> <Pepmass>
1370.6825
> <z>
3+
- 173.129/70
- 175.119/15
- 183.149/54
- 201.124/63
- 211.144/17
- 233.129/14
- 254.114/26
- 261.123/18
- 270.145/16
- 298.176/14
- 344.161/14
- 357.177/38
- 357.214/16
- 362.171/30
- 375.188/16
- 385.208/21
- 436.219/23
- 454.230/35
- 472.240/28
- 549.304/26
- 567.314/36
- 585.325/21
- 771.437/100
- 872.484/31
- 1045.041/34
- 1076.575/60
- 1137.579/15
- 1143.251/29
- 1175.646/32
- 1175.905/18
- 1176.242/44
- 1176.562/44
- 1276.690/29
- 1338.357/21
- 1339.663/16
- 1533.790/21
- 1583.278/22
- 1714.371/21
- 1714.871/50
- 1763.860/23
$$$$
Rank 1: unassigned

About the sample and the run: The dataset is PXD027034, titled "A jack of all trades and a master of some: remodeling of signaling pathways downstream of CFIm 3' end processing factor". The sample was taken from Homo sapiens. Experimental condition: material: cultured cells (cell line). Instrument used: Q Exactive HF.